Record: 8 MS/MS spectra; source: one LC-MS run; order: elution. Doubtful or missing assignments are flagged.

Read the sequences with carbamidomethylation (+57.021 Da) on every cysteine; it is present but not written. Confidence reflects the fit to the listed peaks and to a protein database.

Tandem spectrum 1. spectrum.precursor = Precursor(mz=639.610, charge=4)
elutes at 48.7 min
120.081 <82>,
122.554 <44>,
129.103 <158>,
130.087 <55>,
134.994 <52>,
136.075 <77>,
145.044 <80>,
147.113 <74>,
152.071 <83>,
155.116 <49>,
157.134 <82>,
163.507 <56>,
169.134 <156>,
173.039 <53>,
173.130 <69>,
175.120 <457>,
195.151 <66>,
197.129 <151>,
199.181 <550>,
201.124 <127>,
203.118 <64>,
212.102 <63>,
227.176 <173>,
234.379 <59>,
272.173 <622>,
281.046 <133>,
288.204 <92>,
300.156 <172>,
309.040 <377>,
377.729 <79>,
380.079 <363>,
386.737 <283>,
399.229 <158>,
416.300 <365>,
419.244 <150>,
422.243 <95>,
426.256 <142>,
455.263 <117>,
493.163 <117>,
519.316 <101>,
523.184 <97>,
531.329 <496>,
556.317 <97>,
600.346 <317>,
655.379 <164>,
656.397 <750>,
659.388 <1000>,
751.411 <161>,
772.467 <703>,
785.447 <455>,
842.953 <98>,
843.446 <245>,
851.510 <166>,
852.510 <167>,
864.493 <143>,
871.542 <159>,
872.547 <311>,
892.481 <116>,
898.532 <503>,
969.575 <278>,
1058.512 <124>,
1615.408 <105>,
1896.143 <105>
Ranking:
1. LRSKDELSQAEKDLAVLQDKLR - probable
Share of listed intensity explained: 33%
Protein: Disabled homolog 2-interacting protein (DAB2IP, Q5VWQ8)
Annotated peaks:
ion	m/z
y1 +R	175.12
y2 +L	288.20
y3 +K	416.30
y4 +D	531.33
y5 +Q	659.39
y6 +L	772.47
y6^2+	386.74
y7 +V	871.54
b5	600.35
b15^2+	842.95
b16^2+ +V	892.48
y6-18^2+	377.73
int. DLA	300.16

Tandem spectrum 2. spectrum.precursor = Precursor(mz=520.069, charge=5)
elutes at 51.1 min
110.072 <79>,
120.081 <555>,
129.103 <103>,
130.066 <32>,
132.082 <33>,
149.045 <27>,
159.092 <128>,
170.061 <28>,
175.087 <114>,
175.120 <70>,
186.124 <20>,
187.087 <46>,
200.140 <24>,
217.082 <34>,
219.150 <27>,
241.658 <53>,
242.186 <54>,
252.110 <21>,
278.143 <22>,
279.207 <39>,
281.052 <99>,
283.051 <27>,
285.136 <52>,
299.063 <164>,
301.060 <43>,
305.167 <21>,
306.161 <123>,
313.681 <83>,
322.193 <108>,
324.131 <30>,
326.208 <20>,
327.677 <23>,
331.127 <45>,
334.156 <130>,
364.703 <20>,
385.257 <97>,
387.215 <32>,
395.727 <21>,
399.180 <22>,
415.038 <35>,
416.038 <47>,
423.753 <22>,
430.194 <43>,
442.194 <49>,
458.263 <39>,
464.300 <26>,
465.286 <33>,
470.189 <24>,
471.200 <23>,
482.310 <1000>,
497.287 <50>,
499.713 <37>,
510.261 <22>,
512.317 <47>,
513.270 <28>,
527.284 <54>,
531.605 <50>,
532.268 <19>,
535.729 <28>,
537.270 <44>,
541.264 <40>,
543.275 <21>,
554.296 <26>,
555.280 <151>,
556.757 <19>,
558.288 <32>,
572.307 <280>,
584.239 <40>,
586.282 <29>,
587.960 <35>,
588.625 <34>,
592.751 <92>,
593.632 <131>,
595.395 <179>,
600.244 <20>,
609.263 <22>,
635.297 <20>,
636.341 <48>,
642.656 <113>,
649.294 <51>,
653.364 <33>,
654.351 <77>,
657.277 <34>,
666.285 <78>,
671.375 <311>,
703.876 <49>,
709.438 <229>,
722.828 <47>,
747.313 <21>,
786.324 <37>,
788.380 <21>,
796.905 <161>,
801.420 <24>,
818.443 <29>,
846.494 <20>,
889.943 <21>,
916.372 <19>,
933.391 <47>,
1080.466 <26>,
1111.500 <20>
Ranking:
1. LKTDNVFWGEHFEFHNLPPLR - confident
Share of listed intensity explained: 66%
Protein: Disabled homolog 2-interacting protein (DAB2IP, Q5VWQ8)
Annotated peaks:
ion	m/z
y1 +R	175.12
y3 +PL	385.26
y4 +P	482.31
y4^2+	241.66
y5 +L	595.40
y6 +N	709.44
y7 +H	846.49
y7^2+	423.75
y8^2+ +F	497.29
y11^2+ +HFE	703.88
y13^2+ +GE	796.91
y13^3+	531.61
y14^2+ +W	889.94
y14^3+	593.63
y15^3+ +F	642.66
b2 +LK	242.19
b4 +TD	458.26
b5 +N	572.31
b6 +V	671.38
b7 +F	818.44
y4-18	464.30
y4-17	465.29
b3-17	326.21
b5-18	554.30
b5-17	555.28
b5-17^2+	278.14
b6-18	653.36
b6-17	654.35
b6-17^2+	327.68
b7-17	801.42
int. TD	217.08
int. HN	252.11
int. HF	285.14
int. FW-28	306.16
int. GEH	324.13
int. TDN	331.13
int. FW	334.16
int. FHN	399.18
int. TDNV	430.19
int. GEHF	471.20
imm(H)	110.07
imm(F)	120.08
imm(W)	159.09

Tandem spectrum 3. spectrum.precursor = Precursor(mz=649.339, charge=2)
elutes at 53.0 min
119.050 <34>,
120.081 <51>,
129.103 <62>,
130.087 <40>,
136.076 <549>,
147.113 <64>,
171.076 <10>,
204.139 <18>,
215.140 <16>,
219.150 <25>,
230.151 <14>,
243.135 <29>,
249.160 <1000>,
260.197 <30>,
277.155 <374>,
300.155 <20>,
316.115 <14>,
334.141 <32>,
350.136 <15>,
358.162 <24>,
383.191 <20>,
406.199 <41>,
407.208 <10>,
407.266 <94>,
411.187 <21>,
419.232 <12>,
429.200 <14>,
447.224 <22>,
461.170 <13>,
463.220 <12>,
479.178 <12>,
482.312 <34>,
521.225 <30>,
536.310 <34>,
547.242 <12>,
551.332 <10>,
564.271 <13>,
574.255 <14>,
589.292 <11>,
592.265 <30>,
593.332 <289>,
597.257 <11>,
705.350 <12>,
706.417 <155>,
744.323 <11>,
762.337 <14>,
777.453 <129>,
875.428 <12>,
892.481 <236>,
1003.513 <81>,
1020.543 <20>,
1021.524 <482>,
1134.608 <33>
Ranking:
1. YLQ(deam)DALGEFIK - confident
Share of listed intensity explained: 92%
Protein: Disabled homolog 2-interacting protein (DAB2IP, Q5VWQ8)
Annotated peaks:
ion	m/z
y1 +K	147.11
y2 +I	260.20
y3 +F	407.27
y4 +E	536.31
y5 +G	593.33
y6 +L	706.42
y7 +A	777.45
y8 +D	892.48
y9 +Q(deam)	1021.52
y10 +L	1134.61
b2 +YL	277.16
b3 +Q(deam)	406.20
b4 +D	521.23
b5 +A	592.27
b6 +L	705.35
y1-18	129.10
y1-17	130.09
y9-18	1003.51
b5-18	574.26
a2	249.16
a5	564.27
int. LQ(deam)-28	215.14
int. LQ(deam)	243.14
int. DAL	300.16
int. Q(deam)DA	316.12
int. GEF	334.14
int. LQ(deam)D	358.16
int. LQ(deam)DA	429.20
int. LGEF	447.22
imm(F)	120.08
imm(Y)	136.08

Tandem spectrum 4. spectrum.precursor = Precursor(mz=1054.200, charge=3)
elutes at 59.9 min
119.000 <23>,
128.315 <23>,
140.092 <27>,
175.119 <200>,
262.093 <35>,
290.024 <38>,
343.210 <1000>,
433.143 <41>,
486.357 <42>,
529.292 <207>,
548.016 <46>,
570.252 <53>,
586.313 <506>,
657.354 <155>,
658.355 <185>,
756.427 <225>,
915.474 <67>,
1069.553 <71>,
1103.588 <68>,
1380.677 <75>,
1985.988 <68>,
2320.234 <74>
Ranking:
1. TLDGEAGSPAGPDVLPTDGQAAAAQLVAGWPAR selected as M+1 - possible
Annotated peaks:
ion	m/z
y1 +R	175.12
y3 +PA	343.21
y4 +W	529.29
y5 +G	586.31
y6 +A	657.35
y7 +V	756.43
b15	1380.68
y6 13C	658.36

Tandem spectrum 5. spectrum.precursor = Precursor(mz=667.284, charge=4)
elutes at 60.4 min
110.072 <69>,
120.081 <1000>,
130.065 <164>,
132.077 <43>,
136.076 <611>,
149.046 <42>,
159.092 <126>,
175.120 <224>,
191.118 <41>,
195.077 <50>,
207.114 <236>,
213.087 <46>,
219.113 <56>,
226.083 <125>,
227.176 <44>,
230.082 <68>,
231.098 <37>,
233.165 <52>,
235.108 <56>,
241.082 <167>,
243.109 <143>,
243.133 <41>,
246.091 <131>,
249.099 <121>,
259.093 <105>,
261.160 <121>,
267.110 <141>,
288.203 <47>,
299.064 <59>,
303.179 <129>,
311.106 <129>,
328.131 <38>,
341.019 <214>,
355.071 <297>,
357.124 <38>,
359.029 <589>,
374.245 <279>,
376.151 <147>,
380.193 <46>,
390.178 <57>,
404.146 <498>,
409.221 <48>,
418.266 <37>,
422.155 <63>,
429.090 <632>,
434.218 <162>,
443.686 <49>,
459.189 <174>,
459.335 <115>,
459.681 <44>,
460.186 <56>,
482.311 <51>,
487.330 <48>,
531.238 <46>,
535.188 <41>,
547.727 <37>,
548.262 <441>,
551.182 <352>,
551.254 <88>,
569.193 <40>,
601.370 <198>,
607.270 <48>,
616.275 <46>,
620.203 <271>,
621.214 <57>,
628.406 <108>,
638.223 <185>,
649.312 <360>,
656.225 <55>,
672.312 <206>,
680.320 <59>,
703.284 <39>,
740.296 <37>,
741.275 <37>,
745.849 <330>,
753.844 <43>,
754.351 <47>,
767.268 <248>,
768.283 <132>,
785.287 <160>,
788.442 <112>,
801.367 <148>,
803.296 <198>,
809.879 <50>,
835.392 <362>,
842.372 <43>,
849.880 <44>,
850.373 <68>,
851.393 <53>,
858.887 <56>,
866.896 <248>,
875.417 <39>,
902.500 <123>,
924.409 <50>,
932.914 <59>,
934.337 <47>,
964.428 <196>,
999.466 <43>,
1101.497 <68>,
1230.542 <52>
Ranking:
1. EEYM(ox)SFMNQFLEHEWTNMQR - confident
Share of listed intensity explained: 57%
Protein: Disabled homolog 2-interacting protein (DAB2IP, Q5VWQ8)
Annotated peaks:
ion	m/z
y1 +R	175.12
y2 +Q	303.18
y3 +M	434.22
y4 +N	548.26
y5 +T	649.31
y6 +W	835.39
y7 +E	964.43
y8 +H	1101.50
y8^2+	551.25
y9 +E	1230.54
y10^2+ +L	672.31
y11^2+ +F	745.85
y12^2+ +Q	809.88
y13^2+ +N	866.90
b2 +EE	259.09
b3 +Y	422.16
b4 +M(ox)	569.19
b5 +S	656.23
b6 +F	803.30
b7 +M	934.34
y4-17	531.24
y12-17^2+	801.37
b2-18	241.08
b3-18	404.15
b4-18	551.18
b6-18	785.29
a2	231.10
int. SF-28	207.11
int. FL-28	233.17
int. SF	235.11
int. NQ	243.11
int. LE	243.13
int. MN	246.09
int. EH-18	249.10
int. FL	261.16
int. EH	267.11
int. YM(ox)	311.11
int. LEH	380.19
int. NQF	390.18
imm(H)	110.07
imm(F)	120.08
imm(Y)	136.08
imm(W)	159.09

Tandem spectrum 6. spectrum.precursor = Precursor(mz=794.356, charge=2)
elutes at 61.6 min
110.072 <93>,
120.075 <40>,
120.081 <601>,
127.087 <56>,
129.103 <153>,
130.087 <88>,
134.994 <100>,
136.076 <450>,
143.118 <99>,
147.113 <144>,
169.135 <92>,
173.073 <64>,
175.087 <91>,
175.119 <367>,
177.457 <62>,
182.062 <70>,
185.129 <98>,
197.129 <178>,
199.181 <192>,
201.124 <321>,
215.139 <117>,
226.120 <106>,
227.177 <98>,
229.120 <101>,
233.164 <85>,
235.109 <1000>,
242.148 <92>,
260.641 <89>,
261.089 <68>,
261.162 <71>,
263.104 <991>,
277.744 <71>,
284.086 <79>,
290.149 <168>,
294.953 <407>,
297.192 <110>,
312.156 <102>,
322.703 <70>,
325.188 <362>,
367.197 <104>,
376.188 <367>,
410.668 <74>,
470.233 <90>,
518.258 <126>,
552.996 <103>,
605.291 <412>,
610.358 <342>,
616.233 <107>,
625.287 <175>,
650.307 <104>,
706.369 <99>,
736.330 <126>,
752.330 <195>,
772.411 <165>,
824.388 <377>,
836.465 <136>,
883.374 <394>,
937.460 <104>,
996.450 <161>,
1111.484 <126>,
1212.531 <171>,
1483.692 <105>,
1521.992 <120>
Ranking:
1. DFLTDLM(ox)MSEVDR - possible
2. DFLTDLMM(ox)SEVDR - unlikely
Protein: Disabled homolog 2-interacting protein (DAB2IP, Q5VWQ8)
Annotated peaks for the leading candidate:
ion	m/z
y1 +R	175.12
y2 +D	290.15
y4 +EV	518.26
y5 +S	605.29
y6 +M	736.33
y7 +M(ox)	883.37
y8 +L	996.45
y9 +D	1111.48
y10 +T	1212.53
b2 +DF	263.10
b3 +L	376.19
a2	235.11
int. LT-18	197.13
int. DL-28	201.12
int. LT	215.14
int. DL	229.12
int. FL-28	233.16
int. FL	261.16
imm(F)	120.08

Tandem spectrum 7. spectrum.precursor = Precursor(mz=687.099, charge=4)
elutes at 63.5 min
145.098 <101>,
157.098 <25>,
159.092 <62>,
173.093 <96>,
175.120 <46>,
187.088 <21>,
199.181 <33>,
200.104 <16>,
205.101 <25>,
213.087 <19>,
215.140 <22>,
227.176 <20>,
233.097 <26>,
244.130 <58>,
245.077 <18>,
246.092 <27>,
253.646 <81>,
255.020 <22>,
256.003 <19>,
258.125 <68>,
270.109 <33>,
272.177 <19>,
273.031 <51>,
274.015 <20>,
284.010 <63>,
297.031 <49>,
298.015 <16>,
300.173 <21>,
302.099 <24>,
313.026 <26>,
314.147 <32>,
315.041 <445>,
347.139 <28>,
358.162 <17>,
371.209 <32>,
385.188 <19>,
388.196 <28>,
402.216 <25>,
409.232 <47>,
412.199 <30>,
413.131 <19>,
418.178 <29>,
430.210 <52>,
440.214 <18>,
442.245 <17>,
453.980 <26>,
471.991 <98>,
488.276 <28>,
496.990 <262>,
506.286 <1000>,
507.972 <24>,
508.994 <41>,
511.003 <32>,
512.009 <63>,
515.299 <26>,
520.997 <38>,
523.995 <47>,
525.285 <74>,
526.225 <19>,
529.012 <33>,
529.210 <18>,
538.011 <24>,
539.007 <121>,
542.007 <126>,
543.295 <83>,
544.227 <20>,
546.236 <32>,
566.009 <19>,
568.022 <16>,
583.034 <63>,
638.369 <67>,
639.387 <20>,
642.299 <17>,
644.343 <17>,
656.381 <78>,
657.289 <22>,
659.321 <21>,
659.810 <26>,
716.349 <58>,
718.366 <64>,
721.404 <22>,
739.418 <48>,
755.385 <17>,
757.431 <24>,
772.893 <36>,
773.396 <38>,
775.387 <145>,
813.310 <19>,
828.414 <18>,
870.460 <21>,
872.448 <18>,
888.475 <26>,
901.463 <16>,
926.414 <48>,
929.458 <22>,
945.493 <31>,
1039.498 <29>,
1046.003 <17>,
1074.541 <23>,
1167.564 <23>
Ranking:
1. TAAWLLTMNAQLLEDEGLGPDPPHR - confident
Share of listed intensity explained: 58%
Protein: Disabled homolog 2-interacting protein (DAB2IP, Q5VWQ8)
Annotated peaks:
ion	m/z
y1 +R	175.12
y3 +PH	409.23
y4 +P	506.29
y4^2+	253.65
y6 +PD	718.37
y7 +G	775.39
y7^2+	388.20
y9 +GL	945.49
y10 +E	1074.54
y12^2+ +ED	659.81
y13^2+ +L	716.35
y14^2+ +L	772.89
y16^2+ +AQ	872.45
y17^2+ +N	929.46
b2 +TA	173.09
b3 +A	244.13
b4 +W	430.21
b5 +L	543.30
b6 +L	656.38
b7 +T	757.43
b8 +M	888.48
y4-18	488.28
y15-17^2+	828.41
b4-18	412.20
b5-18	525.29
b6-18	638.37
b7-18	739.42
b8-18	870.46
a2	145.10
a4	402.22
a5	515.30
int. LL-28	199.18
int. AQ	200.10
int. TM-28	205.10
int. PD	213.09
int. LT	215.14
int. LL	227.18
int. TM	233.10
int. ED	245.08
int. MN	246.09
int. AW	258.13
int. GPD	270.11
int. WL-28	272.18
int. WL	300.17
int. DEG	302.10
int. NAQ	314.15
int. TMN	347.14
int. LED	358.16
int. AWL	371.21
int. TMNA	418.18
int. AAWL	442.25
imm(W)	159.09
y14^2+ 13C	773.40

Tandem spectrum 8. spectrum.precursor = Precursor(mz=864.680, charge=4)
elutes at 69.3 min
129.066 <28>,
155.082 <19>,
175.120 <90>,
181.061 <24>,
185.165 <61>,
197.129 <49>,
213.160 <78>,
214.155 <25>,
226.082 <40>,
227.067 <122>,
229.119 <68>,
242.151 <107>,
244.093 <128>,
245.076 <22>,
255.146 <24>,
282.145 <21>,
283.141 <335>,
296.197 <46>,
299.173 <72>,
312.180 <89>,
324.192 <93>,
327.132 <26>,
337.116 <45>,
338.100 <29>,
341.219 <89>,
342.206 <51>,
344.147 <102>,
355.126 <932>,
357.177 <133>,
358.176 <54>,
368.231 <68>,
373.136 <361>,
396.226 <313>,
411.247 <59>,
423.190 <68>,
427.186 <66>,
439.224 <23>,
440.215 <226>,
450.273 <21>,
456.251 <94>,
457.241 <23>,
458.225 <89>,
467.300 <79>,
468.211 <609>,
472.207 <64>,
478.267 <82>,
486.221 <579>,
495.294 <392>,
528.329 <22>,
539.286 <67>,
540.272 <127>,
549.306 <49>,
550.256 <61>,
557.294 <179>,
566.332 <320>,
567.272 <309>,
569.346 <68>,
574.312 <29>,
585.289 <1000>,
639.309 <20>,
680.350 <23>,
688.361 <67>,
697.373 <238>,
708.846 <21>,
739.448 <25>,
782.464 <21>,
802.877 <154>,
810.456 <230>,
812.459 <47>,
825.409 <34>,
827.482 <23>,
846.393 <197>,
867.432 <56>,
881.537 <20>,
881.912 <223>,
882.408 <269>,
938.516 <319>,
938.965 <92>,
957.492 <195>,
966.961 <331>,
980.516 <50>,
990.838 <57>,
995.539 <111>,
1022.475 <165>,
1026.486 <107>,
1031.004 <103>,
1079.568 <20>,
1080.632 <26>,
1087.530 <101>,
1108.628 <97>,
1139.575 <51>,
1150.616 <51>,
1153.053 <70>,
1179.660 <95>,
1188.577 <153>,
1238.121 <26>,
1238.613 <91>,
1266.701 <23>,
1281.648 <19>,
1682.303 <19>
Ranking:
1. EDQLVPGQLVAMLQGIASGMNYLSNHNYVHR selected as M+1 - probable
Share of listed intensity explained: 74%
Protein: Ephrin type-A receptor 1 (EPHA1, P21709)
Annotated peaks:
ion	m/z
y1 +R	175.12
y2 +H	312.18
y3 +V	411.25
y4 +Y	574.31
y5 +N	688.36
y6 +H	825.41
y8 +SN	1026.49
y9 +L	1139.58
y11^2+ +NY	708.85
y13^2+ +GM	802.88
y14^2+ +S	846.39
y15^2+ +A	881.91
y17^2+ +GI	966.96
y18^2+ +Q	1031.00
y19^2+ +L	1087.53
y20^2+ +M	1153.05
y21^2+ +A	1188.58
y22^2+ +V	1238.12
y26^3+	957.49
b2 +ED	245.08
b3 +Q	373.14
b4 +L	486.22
b5 +V	585.29
b8 +PGQ	867.43
b9 +L	980.52
b10 +V	1079.57
b11 +A	1150.62
b12 +M	1281.65
y4-17	557.29
y18-17^2+	1022.48
b2-18	227.07
b3-18	355.13
b4-18	468.21
b5-18	567.27
a4	458.23
int. PG	155.08
int. LV-28	185.17
int. VP	197.13
int. LV	213.16
int. QL-28	214.16
int. QL	242.15
int. DQ	244.09
int. PGQ	283.14
int. GQL	299.17
int. QLV	341.22
int. DQL	357.18
int. PGQL	396.23
int. DQLV	456.25
int. PGQLV	495.29
int. PGQLVA	566.33
y15^2+ 13C	882.41
y22^2+ 13C	1238.61

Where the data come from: Species of origin: Homo sapiens. The proteins were cleaved with trypsin. Fragmentation method: HCD.